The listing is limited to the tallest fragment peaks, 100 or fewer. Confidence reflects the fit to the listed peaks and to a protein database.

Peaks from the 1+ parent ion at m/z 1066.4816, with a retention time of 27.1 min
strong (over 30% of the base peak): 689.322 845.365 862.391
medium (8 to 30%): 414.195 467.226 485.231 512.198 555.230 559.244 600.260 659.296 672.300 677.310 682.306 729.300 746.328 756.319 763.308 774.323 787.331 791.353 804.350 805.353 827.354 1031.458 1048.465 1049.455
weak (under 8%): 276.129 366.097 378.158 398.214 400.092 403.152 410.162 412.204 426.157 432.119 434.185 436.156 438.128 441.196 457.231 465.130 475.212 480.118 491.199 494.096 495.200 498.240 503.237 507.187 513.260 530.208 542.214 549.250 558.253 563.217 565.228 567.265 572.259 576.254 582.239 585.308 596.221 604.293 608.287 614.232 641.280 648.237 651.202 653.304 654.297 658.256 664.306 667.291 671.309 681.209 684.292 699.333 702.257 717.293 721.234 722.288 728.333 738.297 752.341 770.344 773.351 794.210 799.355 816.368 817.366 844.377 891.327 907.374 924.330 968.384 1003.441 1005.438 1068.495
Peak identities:
| m/z | ion |
|---|---|
| 276.13 | y2 +AW |
| 689.32 | y6 |
| 804.35 | y7 +D |
| 378.16 | b3 +VYD |
| 475.21 | b4 +P |
| 576.25 | b5 +T |
| 677.31 | b6 +T |
| 791.35 | b7 +N |
| 862.39 | b8 +A |
| 671.31 | y6-H2O |
| 672.30 | y6-NH3 |
| 787.33 | y7-NH3 |
| 558.25 | b5-H2O |
| 659.30 | b6-H2O |
| 773.35 | b7-H2O |
| 774.32 | b7-NH3 |
| 844.38 | b8-H2O |
| 845.37 | b8-NH3 |
| 1048.47 | precursor-H2O |
| 1049.46 | precursor-NH3 |
| 414.20 | internal PTTN |
| 485.23 | internal PTTNA |
Leading candidate: VYDPTTNAW (prob. 0.99)
Modified residues: none | Precursor error: -2.3 ppm | Intensity explained: 48% | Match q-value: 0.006 | Protein: Kelch-like protein 2 (KLHL2, O95198) | Location: 515-523 | Protein's organism: Homo sapiens | Neutral mass: 1065.474 Da

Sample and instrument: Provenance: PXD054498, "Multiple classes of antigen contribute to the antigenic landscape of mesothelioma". The specimen is from Homo sapiens. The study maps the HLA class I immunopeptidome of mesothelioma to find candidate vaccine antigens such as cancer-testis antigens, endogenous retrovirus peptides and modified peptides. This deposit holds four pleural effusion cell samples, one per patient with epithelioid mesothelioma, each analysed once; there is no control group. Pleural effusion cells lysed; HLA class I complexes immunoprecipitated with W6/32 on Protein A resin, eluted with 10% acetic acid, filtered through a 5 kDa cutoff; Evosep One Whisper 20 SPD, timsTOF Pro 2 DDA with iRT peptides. Experimental condition: material: pleural effusion cells; clinical group: epithelioid malignant pleural mesothelioma; extract: HLA class I peptides (W6/32 immunoprecipitation). The experiment did not involve protease digestion of the sample. Instrument: Bruker Daltonics timsTOF series.